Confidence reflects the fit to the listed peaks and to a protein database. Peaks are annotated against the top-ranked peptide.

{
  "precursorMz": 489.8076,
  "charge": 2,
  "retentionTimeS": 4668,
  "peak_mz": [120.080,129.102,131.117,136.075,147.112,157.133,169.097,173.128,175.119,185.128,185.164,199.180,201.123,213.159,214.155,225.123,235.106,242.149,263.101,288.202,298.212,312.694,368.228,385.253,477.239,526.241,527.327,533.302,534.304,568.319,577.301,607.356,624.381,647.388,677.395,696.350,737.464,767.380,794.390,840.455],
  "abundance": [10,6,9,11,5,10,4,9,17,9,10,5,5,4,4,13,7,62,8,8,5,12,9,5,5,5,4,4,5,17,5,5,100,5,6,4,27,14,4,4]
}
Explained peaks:
175.119 → y(1)+ +R
288.202 → y(2)+ +I
385.253 → y(3)+ +P
527.327 → y(5)+ +AA
624.381 → y(6)+ +P
312.694 → y(6)++
737.464 → y(7)+ +I
242.149 → b(2)+ +IQ
368.228 → y(3)-NH3+
607.356 → y(6)-NH3+
225.123 → b(2)-NH3+
214.155 → a(2)+
169.097 → int. PA
Peptide candidates: {"IQIPAAPIR": 0.99}
Modifications: none | Calculated monoisotopic mass: 977.6022 Da | Mass error: -1.6 ppm | Intensity explained: 59% | Protein's organism: Homo sapiens | Observed mass: 977.601 Da

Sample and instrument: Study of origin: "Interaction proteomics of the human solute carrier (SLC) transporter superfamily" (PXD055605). The sample was obtained from Homo sapiens. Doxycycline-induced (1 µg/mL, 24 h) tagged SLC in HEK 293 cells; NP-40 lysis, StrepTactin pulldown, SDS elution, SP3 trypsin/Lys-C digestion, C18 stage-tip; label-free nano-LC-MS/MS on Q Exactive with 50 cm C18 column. Sample conditions: strain: HEK 293 Jump In T-REx; material: cells; genotype: overexpression of strep-HA-tagged SLC15A3; treatment: doxycycline induction; dose: 1 µg/mL doxycycline; time: 24 h induction; medium: high-glucose DMEM with 10% FBS; extract: StrepTactin affinity purification. The protease used was trypsin. These are HCD spectra acquired on Q Exactive.